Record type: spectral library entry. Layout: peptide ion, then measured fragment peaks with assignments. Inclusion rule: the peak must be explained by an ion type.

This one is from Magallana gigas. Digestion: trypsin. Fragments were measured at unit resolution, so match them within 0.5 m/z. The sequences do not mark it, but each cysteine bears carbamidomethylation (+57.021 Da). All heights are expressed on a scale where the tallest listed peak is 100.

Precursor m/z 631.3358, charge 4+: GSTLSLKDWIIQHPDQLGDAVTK
533.35 7 y5
591.00 100 y11^2
655.00 6 y12^2
711.53 32 y13^2
722.29 25 y19^3
759.97 10 y20^3
768.05 8 y14^2
Chance of being right: 99%

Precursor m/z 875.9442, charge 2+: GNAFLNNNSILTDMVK
492.30 31 y4
593.38 50 y5
706.48 86 y6
755.02 53 y13^2
790.54 24 y14^2
819.67 45 y7
845.55 23 b8
906.56 43 y8
1020.54 41 y9
1028.49 24 b10-NH3
1134.60 50 y10
1248.66 100 y11
1249.66 34 y11 iso1
1361.78 58 y12
Chance of being right: 99%

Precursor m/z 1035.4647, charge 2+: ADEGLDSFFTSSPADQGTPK
530.21 13 y5
813.36 100 y8
814.39 48 y8 iso1
817.26 17 b8-H2O
835.29 18 b8
900.38 83 y9
901.36 35 y9 iso1
982.34 26 b9
983.40 21 b9 iso1
987.35 59 y10
988.40 25 y10 iso1
1065.38 15 b10-H2O
1083.49 14 b10
1088.40 77 y11
1089.42 28 y11 iso1
1152.47 15 b11-H2O
1170.42 22 b11
1235.47 66 y12
1236.51 46 y12 iso1
1239.53 22 b12-H2O
1240.42 15 b12-H2O iso1
1257.42 33 b12
1382.58 20 y13
1383.57 13 y13 iso1
1469.65 20 y14
1470.74 16 y14 iso1
1584.69 17 y15
1585.64 15 y15 iso1
1826.71 13 b18
Chance of being right: 99%

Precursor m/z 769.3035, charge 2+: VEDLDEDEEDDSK
229.14 9 b2
344.23 34 b3
429.34 15 a4
457.32 12 b4
464.29 15 y4
572.28 17 b5
593.35 18 y5
655.34 14 y11^2
683.41 8 b6-H2O
701.30 16 b6
720.06 14 y12^2
722.39 30 y6
723.41 11 y6 iso1
760.28 43 parent-H2O^2
816.39 14 b7
819.43 7 y7-H2O
837.38 54 y7
838.35 18 y7 iso1
945.39 11 b8
966.36 48 y8
967.37 16 y8 iso1
1074.38 9 b9
1081.39 100 y9
1082.39 38 y9 iso1
1194.53 21 y10
1195.46 12 y10 iso1
1304.63 9 b11
1309.52 86 y11
1310.50 44 y11 iso1
Chance of being right: 99%